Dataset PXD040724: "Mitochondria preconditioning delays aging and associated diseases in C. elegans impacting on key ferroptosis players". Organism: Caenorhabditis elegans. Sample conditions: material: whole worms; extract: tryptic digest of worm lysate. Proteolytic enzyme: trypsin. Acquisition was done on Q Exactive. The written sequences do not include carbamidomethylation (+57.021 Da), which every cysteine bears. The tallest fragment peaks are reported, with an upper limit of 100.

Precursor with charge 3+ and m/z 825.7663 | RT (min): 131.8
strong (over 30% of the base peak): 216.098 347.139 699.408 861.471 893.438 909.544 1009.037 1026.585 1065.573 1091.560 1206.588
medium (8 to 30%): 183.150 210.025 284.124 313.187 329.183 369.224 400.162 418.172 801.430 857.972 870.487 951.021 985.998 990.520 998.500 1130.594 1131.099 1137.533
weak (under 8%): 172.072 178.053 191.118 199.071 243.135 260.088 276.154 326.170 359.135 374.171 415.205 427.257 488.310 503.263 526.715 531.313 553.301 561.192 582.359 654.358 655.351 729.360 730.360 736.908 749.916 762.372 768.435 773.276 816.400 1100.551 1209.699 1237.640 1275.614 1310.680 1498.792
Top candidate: TNMIDSVIETYNGKPIPAAIEAK, probability 0.90
Modifications: none
Chemical formula: C109H179N27O36S
Calculated mass: 2474.2727 Da
Mass error: +1.8 ppm
Share of listed intensity explained: 36%
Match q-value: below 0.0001
Precursor neutral mass: 2474.277 Da
Stretches of unproven order: T1-N2, I4-D5, S6-V7, T10-K14, P15-I16, P17-A18, A19-K23
Peak assignments:
216.098,b2
909.544,y9
347.139,b3
699.408,y7
857.972,y16²⁺
1131.099,y21²⁺ 13C
801.430,y15²⁺
951.021,y18²⁺
1130.594,y21²⁺
329.183,y3-H2O
736.908,y14²⁺
553.301,int. PAAIEA
199.071,b2-NH3
531.313,y5
Looks chimeric with: SDGWDTEPFELVEK (2+), giving b3 260.088, y2 276.154, y4 488.310, b5 561.192, y7 861.471, y9 1091.560, y10 1206.588